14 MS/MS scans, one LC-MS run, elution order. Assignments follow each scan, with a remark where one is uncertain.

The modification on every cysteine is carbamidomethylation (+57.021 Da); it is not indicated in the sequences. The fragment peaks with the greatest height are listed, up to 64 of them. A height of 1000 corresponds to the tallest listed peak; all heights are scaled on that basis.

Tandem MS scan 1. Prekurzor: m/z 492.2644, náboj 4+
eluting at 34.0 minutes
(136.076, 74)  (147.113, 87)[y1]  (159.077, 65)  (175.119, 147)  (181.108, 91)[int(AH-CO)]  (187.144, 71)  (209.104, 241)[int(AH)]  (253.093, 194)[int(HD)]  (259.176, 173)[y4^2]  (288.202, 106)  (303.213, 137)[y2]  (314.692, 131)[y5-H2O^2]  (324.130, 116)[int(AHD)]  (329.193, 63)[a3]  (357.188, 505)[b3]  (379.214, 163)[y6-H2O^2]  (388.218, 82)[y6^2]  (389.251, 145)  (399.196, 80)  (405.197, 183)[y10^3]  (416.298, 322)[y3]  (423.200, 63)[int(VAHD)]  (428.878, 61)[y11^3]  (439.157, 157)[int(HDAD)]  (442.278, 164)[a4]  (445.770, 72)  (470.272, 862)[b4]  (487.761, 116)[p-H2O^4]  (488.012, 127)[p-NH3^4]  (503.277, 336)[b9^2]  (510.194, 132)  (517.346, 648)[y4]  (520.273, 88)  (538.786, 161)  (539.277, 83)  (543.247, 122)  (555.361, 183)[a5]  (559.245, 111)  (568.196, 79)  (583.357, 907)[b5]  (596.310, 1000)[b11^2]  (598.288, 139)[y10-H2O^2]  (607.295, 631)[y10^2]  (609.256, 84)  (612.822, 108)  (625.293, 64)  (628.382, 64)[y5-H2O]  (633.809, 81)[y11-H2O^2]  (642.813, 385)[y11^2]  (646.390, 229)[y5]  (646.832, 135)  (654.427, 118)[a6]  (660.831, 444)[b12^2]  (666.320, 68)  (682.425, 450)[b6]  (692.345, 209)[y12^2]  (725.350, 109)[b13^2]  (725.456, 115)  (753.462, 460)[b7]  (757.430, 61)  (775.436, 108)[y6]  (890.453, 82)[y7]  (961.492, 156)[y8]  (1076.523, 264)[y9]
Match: RAEILVAHDADEETIRK 99%
PTMs: none
Theoretical neutral mass: 1965.0280 Da
Intensity explained: 84%
Order taken from the database: R1-E3

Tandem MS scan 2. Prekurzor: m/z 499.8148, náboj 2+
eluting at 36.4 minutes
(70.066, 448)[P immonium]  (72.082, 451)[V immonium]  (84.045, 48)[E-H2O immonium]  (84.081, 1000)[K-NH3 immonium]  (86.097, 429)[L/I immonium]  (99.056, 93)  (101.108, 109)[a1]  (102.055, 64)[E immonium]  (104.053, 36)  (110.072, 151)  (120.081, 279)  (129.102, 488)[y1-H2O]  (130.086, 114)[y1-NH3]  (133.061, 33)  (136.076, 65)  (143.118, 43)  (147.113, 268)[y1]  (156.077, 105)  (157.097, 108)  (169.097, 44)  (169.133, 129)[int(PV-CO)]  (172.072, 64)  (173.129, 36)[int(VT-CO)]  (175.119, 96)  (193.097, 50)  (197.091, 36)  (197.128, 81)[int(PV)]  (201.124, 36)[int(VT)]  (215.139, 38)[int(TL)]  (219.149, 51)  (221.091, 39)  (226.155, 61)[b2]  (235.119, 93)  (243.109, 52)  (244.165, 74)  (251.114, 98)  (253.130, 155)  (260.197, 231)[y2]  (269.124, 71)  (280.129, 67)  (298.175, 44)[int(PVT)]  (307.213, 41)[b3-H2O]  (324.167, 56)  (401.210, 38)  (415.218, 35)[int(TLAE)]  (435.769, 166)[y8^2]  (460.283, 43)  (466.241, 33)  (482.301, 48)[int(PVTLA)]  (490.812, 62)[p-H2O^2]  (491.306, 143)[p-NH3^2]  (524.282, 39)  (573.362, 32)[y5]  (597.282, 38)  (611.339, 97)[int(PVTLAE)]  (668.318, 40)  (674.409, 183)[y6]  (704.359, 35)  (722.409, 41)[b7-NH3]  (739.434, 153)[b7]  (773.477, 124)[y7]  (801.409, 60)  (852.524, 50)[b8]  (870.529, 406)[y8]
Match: KPVTLAEIK 99%
PTMs: none
Theoretical neutral mass: 997.6172 Da
Intensity explained: 71%
Order taken from the database: L5-E7

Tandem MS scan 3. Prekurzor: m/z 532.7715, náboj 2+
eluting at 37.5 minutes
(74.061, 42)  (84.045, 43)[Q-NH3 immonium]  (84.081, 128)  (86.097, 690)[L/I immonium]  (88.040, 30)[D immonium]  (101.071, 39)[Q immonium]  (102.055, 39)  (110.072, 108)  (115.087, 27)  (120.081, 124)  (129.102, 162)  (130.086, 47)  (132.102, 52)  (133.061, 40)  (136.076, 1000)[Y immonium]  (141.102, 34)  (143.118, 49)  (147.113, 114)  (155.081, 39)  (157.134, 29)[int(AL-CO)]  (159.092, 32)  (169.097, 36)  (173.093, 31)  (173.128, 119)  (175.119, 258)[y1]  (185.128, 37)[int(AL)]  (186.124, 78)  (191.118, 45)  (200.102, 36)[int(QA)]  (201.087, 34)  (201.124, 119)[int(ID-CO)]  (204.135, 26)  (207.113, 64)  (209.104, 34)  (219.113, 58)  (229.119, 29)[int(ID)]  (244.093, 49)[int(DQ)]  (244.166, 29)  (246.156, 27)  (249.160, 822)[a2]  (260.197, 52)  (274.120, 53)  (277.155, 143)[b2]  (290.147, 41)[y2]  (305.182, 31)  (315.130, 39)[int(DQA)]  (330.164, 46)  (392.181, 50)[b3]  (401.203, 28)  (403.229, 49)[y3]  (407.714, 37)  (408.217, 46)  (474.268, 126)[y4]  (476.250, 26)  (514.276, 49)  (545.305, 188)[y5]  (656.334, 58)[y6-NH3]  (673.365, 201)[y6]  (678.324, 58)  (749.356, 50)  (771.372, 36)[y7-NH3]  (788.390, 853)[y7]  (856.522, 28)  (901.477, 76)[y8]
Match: YIDQAALDR 99%
PTMs: none
Theoretical neutral mass: 1063.5298 Da
Intensity explained: 70%
Protein match: DNA-binding transcriptional regulator NtrC (ntrC, A0A3G8M5N9)
Order taken from the database: none

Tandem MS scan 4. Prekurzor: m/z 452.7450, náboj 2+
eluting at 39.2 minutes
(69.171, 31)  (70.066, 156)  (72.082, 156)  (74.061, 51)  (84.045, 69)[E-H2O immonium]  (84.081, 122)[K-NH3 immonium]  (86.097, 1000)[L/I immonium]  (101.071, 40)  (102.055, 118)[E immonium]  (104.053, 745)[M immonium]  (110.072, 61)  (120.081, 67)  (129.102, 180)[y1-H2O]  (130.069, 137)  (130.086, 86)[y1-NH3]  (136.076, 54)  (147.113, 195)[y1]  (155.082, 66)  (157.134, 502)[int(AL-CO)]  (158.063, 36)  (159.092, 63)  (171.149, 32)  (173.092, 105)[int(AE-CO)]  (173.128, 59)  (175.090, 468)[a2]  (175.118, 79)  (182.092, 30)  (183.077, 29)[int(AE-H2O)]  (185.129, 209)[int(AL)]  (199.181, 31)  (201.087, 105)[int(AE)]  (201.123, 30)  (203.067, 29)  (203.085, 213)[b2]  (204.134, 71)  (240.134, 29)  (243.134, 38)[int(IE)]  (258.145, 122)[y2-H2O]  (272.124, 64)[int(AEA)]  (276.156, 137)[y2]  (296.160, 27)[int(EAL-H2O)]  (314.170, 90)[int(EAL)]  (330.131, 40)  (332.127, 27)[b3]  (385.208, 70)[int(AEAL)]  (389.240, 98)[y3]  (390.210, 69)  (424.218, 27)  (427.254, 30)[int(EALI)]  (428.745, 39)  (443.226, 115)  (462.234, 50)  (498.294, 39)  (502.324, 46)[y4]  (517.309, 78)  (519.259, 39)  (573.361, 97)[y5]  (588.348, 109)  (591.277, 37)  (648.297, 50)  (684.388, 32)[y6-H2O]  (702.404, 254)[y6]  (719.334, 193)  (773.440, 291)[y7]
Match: MAEALIEK 99%
PTMs: none
Theoretical neutral mass: 903.4736 Da
Intensity explained: 72%
Order taken from the database: none

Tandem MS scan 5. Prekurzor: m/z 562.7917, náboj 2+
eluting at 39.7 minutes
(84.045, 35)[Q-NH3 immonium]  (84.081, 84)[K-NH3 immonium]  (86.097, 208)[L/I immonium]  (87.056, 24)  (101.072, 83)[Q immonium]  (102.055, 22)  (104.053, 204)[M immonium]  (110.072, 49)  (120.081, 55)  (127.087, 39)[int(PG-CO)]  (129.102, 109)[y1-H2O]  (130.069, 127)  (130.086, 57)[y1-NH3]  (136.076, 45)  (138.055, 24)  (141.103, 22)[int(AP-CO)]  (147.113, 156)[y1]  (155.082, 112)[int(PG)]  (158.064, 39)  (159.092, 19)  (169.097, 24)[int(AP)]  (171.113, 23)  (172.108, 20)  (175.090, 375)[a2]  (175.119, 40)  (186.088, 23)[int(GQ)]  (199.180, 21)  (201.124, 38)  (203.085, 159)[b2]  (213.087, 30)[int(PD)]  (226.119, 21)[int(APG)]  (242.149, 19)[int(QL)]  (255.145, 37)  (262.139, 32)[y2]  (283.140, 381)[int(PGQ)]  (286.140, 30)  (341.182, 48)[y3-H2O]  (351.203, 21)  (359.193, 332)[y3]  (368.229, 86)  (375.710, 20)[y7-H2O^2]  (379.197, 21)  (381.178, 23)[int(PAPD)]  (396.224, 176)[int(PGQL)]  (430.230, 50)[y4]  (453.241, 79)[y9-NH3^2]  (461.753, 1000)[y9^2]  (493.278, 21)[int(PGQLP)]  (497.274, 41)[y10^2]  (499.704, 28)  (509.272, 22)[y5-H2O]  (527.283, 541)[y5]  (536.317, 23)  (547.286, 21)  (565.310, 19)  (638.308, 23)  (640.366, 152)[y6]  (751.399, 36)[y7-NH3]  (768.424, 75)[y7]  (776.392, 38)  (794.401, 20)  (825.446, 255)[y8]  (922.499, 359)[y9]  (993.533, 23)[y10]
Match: MAPGQLPAPDK 99%
PTMs: none
Theoretical neutral mass: 1123.5696 Da
Intensity explained: 86%
Order taken from the database: none

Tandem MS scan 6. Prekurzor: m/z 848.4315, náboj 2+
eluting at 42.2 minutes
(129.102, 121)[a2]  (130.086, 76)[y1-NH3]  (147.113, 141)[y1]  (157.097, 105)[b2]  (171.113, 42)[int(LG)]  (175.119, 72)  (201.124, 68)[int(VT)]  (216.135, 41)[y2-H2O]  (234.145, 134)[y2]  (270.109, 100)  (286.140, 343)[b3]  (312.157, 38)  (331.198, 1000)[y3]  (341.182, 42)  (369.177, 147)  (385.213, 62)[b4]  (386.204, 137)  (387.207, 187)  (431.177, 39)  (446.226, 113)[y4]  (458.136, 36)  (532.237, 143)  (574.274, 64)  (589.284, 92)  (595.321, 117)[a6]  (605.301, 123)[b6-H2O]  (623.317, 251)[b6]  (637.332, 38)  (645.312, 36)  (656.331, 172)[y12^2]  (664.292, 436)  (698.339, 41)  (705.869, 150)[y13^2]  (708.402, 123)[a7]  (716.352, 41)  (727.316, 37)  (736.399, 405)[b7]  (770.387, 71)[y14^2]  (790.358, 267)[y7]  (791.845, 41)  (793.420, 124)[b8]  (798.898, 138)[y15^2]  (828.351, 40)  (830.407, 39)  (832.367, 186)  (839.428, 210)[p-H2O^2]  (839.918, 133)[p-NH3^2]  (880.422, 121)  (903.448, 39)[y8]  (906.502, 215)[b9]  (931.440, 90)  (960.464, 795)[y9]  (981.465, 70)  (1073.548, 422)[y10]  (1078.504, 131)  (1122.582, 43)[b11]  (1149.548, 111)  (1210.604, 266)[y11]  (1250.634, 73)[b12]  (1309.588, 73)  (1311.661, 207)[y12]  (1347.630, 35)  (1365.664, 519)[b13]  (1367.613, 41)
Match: VGEVTHLGISEQDPSK 99%
PTMs: none
Theoretical neutral mass: 1694.8475 Da
Intensity explained: 72%
Order taken from the database: S10-E11

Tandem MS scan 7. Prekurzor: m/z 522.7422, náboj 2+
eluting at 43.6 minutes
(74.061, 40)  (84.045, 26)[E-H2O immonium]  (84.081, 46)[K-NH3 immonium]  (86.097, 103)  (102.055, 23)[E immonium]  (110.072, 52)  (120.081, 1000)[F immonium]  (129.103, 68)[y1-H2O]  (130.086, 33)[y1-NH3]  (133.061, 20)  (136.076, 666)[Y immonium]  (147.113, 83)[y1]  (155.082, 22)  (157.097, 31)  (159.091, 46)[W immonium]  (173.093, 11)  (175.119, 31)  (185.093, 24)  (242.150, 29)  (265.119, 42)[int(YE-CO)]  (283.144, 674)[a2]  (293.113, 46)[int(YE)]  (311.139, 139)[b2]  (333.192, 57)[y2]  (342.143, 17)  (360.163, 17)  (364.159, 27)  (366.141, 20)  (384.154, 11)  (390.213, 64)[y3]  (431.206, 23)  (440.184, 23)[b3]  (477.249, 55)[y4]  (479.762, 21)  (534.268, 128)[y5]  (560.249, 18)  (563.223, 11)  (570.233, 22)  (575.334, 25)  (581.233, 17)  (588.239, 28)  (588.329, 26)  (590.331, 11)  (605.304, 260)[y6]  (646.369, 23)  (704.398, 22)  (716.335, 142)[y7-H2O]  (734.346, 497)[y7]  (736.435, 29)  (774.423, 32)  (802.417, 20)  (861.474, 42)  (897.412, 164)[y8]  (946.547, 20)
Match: FYEAGSGWK 99%
PTMs: none
Theoretical neutral mass: 1043.4712 Da
Intensity explained: 84%
Protein match: Lipoprotein (F7D13_09175, A0ABX6EHF1)
Order taken from the database: none

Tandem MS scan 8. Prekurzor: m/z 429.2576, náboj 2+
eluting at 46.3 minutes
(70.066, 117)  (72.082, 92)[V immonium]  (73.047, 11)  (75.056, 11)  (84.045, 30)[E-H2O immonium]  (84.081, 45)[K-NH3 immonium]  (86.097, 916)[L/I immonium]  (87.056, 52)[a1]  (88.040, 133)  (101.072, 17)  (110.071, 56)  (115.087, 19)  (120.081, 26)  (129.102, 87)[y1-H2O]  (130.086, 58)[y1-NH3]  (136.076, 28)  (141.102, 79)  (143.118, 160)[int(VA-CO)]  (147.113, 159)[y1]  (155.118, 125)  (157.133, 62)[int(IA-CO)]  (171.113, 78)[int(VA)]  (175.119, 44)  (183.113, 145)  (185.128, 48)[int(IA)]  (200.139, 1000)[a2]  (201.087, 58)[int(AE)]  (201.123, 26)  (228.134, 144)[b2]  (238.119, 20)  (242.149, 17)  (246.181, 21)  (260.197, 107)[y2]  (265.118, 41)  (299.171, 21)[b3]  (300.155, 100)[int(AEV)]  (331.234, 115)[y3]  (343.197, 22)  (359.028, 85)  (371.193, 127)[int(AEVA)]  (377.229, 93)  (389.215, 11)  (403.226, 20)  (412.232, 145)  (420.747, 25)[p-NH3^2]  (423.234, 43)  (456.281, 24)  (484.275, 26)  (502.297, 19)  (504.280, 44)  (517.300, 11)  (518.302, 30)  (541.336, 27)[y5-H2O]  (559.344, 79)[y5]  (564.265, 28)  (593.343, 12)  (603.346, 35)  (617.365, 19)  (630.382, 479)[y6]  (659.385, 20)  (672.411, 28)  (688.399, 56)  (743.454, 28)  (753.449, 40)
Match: NIAEVALK 99%
PTMs: none
Theoretical neutral mass: 856.5018 Da
Intensity explained: 70%
Order taken from the database: N1-I2, E4-V5

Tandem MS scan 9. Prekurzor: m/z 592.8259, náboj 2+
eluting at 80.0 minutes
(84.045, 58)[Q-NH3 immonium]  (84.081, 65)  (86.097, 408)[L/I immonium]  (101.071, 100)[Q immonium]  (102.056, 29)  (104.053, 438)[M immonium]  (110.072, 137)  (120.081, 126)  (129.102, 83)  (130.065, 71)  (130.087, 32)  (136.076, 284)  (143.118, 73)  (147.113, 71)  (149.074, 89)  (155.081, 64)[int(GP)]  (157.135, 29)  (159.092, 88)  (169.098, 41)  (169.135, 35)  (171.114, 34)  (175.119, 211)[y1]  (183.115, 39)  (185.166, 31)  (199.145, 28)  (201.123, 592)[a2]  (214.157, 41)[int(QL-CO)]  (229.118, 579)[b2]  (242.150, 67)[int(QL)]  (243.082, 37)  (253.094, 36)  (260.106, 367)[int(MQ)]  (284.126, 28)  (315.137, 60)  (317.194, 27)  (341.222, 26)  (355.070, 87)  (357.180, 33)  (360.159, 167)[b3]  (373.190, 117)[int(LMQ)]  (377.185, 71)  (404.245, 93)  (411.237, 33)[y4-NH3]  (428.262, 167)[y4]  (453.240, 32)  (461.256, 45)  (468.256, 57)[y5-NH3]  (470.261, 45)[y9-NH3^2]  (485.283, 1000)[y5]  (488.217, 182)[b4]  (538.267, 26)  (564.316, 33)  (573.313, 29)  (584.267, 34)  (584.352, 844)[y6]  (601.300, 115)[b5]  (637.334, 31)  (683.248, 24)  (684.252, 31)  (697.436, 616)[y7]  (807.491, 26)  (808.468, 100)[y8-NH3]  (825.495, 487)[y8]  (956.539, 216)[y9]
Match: DLMQLVGPGVR 99%
PTMs: none
Theoretical neutral mass: 1183.6383 Da
Intensity explained: 76%
Protein match: DNA polymerase I (polA, A0ABX6EL63)
Order taken from the database: D1-L2, P8-V10

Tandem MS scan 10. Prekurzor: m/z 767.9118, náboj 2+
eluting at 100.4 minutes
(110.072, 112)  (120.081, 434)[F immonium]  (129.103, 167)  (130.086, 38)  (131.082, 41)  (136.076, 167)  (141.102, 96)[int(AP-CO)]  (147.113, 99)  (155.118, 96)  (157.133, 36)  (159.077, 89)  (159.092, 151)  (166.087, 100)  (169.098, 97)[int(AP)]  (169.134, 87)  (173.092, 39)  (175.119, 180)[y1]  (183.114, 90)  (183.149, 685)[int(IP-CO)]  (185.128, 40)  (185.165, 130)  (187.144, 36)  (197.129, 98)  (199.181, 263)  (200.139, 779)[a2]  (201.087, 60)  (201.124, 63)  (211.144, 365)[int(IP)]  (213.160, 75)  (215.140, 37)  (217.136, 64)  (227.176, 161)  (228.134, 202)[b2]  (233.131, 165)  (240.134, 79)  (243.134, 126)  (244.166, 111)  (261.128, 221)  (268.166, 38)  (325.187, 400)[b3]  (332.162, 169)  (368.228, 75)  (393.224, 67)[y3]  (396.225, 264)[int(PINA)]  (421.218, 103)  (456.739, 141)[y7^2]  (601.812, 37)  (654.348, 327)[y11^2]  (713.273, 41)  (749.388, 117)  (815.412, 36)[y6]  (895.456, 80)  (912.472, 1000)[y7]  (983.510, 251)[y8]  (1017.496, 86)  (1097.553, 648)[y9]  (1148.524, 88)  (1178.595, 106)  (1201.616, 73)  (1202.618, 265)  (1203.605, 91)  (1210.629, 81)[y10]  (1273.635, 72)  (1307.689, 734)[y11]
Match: NIPINAPQFFFAR 60%; or NIPLNAPQFFFAR 35%

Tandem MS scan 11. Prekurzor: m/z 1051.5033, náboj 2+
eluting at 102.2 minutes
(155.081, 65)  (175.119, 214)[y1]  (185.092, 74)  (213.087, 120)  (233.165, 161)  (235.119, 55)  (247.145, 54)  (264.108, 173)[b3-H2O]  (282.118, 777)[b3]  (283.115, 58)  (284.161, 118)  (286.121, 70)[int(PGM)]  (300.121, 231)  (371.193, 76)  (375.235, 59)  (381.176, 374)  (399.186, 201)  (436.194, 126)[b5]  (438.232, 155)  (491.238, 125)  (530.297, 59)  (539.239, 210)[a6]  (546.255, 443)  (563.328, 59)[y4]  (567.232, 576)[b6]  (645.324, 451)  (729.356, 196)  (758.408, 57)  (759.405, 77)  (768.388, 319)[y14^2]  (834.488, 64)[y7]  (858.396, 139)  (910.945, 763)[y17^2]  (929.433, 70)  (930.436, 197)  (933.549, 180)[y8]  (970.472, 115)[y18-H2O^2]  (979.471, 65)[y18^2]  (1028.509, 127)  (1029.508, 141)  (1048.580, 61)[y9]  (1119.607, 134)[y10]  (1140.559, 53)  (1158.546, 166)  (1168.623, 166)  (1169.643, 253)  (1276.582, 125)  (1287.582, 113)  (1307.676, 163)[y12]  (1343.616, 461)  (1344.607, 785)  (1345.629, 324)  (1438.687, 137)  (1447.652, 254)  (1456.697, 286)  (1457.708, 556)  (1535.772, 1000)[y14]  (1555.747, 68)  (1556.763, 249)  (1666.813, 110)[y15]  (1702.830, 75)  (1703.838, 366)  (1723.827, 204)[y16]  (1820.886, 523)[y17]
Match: SGHPGMPMGMADVATVLFQR 99%
PTMs: none
Theoretical neutral mass: 2100.9907 Da
Intensity explained: 42%
Protein match: Transketolase (LMG27198_39800, A0A9W6LTU4)
Order taken from the database: S1-G2, P7-M8, G9-M10, A14-V16, L17-Q19

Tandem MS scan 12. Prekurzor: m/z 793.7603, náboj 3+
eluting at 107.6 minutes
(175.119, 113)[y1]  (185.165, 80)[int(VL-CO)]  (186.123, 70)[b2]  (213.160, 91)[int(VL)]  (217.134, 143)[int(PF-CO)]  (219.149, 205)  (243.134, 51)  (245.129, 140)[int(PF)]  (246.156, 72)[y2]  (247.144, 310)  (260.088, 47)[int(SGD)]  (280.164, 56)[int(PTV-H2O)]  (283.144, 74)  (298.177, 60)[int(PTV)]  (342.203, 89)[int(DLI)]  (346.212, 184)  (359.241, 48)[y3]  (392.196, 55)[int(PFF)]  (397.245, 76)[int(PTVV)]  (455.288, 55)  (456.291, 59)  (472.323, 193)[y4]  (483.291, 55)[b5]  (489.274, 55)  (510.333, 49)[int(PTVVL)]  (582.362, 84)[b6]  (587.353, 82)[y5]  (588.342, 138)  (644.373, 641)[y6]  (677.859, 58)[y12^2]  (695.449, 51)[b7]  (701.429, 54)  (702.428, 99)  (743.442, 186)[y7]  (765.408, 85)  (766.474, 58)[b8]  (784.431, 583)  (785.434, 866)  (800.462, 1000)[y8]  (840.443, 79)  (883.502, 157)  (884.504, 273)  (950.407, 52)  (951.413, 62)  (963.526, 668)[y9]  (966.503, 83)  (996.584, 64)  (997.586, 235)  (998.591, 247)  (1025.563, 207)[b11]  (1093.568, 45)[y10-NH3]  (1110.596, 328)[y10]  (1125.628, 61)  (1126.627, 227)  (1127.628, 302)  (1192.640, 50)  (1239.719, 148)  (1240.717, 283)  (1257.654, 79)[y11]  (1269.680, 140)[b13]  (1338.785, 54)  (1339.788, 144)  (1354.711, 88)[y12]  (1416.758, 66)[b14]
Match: GKPTVVLASGDPFFYGVGDLIAR 99%
PTMs: none
Theoretical neutral mass: 2378.2634 Da
Intensity explained: 49%
Protein match: Precorrin-6y C5,15-methyltransferase (Decarboxylating) subunit CbiE (cbiE, A0ABX6EH68)
Order taken from the database: G1-K2, P3-V5, S9-D11
Looks chimeric with: FVVLELVPQELAAR [z=2] - b2 247.14, b3 346.21, b5 588.34, y7 784.43, y8 883.50, y9 996.58, y10 1125.63

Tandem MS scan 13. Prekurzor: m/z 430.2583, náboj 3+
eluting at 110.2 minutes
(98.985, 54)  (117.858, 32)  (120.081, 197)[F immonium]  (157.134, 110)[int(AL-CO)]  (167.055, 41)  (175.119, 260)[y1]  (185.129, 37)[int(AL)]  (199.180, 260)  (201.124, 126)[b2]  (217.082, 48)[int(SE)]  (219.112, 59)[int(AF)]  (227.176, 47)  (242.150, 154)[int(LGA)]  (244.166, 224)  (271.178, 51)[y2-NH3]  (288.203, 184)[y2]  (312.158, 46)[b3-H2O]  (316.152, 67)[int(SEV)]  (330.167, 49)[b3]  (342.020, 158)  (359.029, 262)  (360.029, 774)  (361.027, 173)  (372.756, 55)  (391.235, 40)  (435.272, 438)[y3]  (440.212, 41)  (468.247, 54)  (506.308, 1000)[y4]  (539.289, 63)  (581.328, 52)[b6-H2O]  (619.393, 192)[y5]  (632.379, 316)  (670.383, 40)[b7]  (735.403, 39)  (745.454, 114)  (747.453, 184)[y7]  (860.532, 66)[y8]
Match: LSEVLGALAFLR 75%; or LSEVIGALAFLR 20%

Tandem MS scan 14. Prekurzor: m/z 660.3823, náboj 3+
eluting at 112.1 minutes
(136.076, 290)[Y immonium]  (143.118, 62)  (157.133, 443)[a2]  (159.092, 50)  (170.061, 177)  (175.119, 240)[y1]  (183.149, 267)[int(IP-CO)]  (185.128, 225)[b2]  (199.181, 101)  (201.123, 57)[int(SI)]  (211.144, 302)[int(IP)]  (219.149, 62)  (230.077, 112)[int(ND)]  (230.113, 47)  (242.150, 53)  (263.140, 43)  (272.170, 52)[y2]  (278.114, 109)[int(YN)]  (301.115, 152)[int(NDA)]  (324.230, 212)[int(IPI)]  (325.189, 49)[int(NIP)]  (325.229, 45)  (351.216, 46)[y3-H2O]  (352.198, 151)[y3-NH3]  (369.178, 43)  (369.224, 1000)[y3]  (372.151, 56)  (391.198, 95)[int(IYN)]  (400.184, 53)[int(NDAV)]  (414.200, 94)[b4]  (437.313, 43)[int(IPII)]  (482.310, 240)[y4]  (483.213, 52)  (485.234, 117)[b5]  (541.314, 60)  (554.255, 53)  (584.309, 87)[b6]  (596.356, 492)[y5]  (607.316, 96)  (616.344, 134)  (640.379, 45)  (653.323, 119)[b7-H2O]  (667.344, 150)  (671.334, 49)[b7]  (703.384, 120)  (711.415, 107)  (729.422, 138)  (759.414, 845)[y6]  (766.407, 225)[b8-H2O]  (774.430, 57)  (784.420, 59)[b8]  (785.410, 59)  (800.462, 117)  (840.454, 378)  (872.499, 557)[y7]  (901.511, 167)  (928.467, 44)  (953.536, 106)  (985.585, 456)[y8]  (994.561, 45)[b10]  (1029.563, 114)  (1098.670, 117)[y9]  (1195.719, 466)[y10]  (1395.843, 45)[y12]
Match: AINDAVSIPIIIYNIPPR 99%
PTMs: none
Theoretical neutral mass: 1978.1251 Da
Intensity explained: 74%
Protein match: 4-hydroxy-tetrahydrodipicolinate synthase (dapA, A0A3G8M6E5)
Order taken from the database: A1-I2, N3-D4
Looks chimeric with: RLEAAVAELQTALAQLER [z=3] - y5 616.34, b6 640.38, b7 711.42, y6 729.42, y7 800.46, b8 840.45, y8 901.51, b9 953.54, y9 1029.56

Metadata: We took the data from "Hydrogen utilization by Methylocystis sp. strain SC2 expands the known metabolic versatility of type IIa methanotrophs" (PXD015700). In terms of species, the sample is from Methylocystis hydrogenophila. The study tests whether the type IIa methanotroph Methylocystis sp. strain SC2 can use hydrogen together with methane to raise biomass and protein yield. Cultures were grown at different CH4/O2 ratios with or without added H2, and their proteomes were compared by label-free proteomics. Conditions of this sample: strain: SC2; material: cells. The digesting enzyme was trypsin. Acquired on Q Exactive.